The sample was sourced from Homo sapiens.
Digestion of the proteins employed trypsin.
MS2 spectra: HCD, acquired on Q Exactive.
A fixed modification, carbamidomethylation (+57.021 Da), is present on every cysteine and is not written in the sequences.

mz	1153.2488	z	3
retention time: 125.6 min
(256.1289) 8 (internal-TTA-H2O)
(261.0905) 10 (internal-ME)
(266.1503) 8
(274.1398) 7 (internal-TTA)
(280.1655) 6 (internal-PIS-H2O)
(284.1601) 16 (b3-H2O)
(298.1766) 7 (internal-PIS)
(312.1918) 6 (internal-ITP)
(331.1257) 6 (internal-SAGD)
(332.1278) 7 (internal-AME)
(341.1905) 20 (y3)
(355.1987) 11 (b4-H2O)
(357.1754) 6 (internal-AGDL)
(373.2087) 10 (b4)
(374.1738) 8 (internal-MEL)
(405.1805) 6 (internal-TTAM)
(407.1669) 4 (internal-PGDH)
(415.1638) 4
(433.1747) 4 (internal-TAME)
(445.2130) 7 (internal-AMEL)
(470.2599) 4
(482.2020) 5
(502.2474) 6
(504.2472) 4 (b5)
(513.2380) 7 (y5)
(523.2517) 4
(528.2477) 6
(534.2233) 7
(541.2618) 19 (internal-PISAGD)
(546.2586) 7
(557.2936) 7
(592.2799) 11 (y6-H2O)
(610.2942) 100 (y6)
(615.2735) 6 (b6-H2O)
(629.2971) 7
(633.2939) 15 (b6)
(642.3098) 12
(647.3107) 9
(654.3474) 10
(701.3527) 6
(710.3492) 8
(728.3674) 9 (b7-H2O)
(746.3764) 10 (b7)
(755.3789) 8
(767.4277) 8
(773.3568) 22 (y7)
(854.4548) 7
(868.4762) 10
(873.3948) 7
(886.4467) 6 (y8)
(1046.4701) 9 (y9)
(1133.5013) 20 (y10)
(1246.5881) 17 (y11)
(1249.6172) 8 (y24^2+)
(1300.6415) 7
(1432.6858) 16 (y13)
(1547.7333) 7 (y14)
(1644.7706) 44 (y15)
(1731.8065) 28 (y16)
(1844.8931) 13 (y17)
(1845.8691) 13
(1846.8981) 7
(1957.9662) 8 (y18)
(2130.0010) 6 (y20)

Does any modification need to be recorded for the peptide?
No modification to report.

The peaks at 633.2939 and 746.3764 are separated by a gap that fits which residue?
The residue matching the gap of 113.0825 is leucine or isoleucine (L/I), residue mass 113.0841.

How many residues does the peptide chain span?
Residues: 33.

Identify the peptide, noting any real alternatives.
VTTAMELITPISAGDLLSPDSVLSCLYPGDHGK [0.99]

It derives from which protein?
THO complex subunit 5 (THOC5, Q13769), residues 379 to 411.

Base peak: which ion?
Peak m/z 610.2942 -> y6: the last 6 residues (PGDHGK), charge 1+.

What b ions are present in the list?
b4, b5, b6 and b7.